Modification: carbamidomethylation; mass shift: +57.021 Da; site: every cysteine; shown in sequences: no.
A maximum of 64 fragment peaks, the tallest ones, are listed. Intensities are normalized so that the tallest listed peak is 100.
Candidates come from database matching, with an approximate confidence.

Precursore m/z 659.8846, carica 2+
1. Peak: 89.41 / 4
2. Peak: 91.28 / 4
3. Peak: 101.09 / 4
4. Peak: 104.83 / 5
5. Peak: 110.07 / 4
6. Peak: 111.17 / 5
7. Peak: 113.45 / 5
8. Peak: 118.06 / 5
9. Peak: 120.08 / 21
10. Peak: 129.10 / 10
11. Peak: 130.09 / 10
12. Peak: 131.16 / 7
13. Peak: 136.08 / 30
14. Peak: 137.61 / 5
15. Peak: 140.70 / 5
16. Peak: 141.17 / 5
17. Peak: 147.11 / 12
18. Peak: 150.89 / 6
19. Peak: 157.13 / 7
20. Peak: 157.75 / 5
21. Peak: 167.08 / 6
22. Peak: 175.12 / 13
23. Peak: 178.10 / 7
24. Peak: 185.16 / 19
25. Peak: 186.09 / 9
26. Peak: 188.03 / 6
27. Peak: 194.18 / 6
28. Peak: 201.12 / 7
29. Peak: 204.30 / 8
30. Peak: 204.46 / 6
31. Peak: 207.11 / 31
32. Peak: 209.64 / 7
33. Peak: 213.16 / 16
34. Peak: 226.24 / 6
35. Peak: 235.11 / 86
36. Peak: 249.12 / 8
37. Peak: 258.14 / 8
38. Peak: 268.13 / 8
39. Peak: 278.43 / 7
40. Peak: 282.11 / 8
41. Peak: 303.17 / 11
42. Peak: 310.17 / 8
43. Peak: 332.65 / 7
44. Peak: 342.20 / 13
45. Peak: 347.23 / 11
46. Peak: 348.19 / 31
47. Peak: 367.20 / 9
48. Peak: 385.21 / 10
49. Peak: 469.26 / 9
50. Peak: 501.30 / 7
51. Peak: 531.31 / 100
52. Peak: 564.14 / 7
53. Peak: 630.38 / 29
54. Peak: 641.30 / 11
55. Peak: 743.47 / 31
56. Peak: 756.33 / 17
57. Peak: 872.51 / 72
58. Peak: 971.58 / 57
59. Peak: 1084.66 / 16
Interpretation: YAIVELVPSTVK
ID confidence: 0.50
Lower-ranked matches: YAIVEIVPSTVK (confidence 0.50)
Observed mass: 1317.755 Da
Labelled peaks under the best match:
129.10,y1-H2O
130.09,y1-NH3
136.08,immonium Y
147.11,y1
185.16,int IV-CO
201.12,int TV
207.11,a2
213.16,int IV
235.11,b2
342.20,int IVE
347.23,y3
348.19,b3
385.21,int VPST
531.31,y5
630.38,y6
743.47,y7
872.51,y8
971.58,y9
1084.66,y10

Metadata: The analysed material came from Prevotella intermedia ATCC 25611 = DSM 20706. The protein sample was treated with trypsin for digestion. The spectra were recorded on Orbitrap Fusion Lumos.